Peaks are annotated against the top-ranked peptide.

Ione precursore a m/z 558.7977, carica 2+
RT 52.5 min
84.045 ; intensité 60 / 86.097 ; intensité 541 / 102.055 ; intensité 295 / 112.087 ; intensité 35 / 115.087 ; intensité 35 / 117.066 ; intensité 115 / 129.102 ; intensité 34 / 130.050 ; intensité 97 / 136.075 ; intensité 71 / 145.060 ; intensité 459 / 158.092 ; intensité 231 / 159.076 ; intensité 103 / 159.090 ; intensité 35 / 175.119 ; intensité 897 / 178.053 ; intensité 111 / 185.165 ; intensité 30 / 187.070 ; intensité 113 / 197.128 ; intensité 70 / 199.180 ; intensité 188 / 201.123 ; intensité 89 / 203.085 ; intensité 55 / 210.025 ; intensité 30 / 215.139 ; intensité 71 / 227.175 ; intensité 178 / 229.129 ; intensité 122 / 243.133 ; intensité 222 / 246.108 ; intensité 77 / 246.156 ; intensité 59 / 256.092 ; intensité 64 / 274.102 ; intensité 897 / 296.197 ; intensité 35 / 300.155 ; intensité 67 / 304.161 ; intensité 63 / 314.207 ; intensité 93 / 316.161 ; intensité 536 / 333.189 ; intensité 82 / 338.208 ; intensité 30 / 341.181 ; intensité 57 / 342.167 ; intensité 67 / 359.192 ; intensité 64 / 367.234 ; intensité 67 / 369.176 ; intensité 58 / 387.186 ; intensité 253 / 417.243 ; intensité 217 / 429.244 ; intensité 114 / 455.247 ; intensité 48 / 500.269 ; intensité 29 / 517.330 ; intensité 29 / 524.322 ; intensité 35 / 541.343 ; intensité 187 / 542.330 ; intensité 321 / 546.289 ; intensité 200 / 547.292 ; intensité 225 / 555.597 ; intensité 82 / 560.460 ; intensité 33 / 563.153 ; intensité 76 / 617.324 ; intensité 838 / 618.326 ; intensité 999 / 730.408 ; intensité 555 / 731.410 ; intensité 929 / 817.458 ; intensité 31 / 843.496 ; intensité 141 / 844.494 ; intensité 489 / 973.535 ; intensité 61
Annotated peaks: 175.119 [y1] | 274.102 [b3] | 617.324 [y5] | 730.408 [y6] | 86.097 [imm L/I] | 145.060 [b2] | 102.055 [imm E] | 387.186 [b4] | 158.092 [y1-NH3] | 243.133 [internal EL] | 417.243 [y3] | 546.289 [y4] | 199.180 [internal LL-CO] | 227.175 [internal LL] | 843.496 [y7] | 117.066 [a2] | 187.070 [internal GE] | 159.076 [internal GE-CO] | 246.108 [a3] | 215.139 [internal EL-CO] | 300.155 [internal GEL] | 256.092 [b3-H2O] | 359.192 [a4] | 304.161 [y2] | 84.045 [imm E-H2O] | 369.176 [b4-H2O] | 112.087 [imm R-NH3] | 500.269 [b5]
Best candidate: SGELLAELER (0.99)
Precursor mass error: -1.3 ppm; Explained intensity: 56%; Cleavages seen: 8 of 9; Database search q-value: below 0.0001; From protein: Luciferase-like monooxygenase (RAM_02925, A0A9R0NR31); Residues whose order the peaks leave open: S1-G2

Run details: The sample was obtained from Amycolatopsis mediterranei S699. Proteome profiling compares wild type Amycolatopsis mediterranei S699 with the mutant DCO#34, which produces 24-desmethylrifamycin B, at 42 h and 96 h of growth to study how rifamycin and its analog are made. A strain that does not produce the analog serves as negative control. Conditions of this sample: material: cells. enzyme=trypsin. Instrument for these spectra: Q Exactive.